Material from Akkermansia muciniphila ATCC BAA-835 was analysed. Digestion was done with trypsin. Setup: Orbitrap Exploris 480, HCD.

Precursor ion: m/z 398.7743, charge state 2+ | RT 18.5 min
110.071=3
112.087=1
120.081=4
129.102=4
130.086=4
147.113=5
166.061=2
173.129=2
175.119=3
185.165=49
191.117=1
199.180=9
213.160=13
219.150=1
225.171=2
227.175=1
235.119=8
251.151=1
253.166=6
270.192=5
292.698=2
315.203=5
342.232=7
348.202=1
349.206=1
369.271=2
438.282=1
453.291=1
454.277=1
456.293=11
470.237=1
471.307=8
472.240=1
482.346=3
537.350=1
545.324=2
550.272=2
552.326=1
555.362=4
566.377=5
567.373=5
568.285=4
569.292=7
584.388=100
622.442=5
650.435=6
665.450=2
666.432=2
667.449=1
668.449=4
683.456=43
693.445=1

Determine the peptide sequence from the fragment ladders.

Precursor at m/z 398.7743 and 2+, hence neutral mass 795.534 Da.

y ladder (C-terminus first), start = water + proton (19.018):
y1 147.113: +128.095 = K
y3 315.203: +168.090 = a gap that may be A + P (this step gives no order)
y4 471.307: +156.104 = R
y5 584.388: +113.081 = L/I
y6 683.456: +99.068 = V
Gap between the last y ion and the whole peptide (MH+): 113.09 = L/I

b series, N-terminal end first, starting from the mass of a proton (1.007):
b2 213.160: +212.153 = a gap that may be L/I + V (this step gives no order)
b4 482.346: +269.186 = a gap that may be L/I + R (this step gives no order)
b6 650.435: +168.089 = a gap that may be A + P (this step gives no order)
Difference between MH+ less water and the last b ion: 128.10 = K

Result: LVLR<168.089>K, incomplete where a mass is shown. Mass does not tell L from I, so L stands for either.

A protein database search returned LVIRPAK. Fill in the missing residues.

Gap 168.089 -> PA (168.090)
Total: 795.533 Da calculated, 795.534 Da from the precursor.

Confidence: 98%
Peaks accounted for:
147.113,y1 +K
315.203,y3 +PA
471.307,y4 +R
584.388,y5 +I
292.698,y5++
683.456,y6 +V
342.232,y6++
213.160,b2 +LV
482.346,b4 +IR
650.435,b6 +PA
129.102,y1-H2O
130.086,y1-NH3
453.291,y4-H2O
454.277,y4-NH3
666.432,y6-NH3
185.165,a2
622.442,a6
270.192,internal IR
438.282,internal IRPA
112.087,immonium R-NH3